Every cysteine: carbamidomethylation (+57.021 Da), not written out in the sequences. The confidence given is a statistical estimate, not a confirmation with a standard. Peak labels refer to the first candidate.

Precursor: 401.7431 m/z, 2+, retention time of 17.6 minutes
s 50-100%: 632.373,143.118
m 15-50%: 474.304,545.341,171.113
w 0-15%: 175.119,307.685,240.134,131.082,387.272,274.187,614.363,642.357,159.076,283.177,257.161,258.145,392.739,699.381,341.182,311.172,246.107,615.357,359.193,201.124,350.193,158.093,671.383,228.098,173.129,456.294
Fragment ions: y1 = 175.119 | y4 = 474.304 | y5 = 545.341 | y6 = 632.373 | b2 = 171.113 | b3 = 258.145 | y1-17 = 158.093 | y4-18 = 456.294 | y6-18 = 614.363 | y6-18^2 = 307.685 | y7-18 = 671.383 | b3-18 = 240.134 | b4-18 = 311.172 | a2 = 143.118 | prec-18^2 = 392.739 | int SA-28 = 131.082 | int SA = 159.076 | int VT-28 = 173.129 | int VT = 201.124
Shortlist:
- LGSAVVTR (prob. 55%)
Precursor neutral mass: 801.472 Da

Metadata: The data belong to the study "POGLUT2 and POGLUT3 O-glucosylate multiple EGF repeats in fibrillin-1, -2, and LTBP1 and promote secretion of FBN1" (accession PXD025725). Derived from Homo sapiens. Sample conditions: strain: primary dermal fibroblasts; material: FBN1 immunoprecipitated from conditioned medium; protein: endogenous full-length FBN1. Digestion enzyme: trypsin. Fragmentation: HCD; instrument: Q Exactive.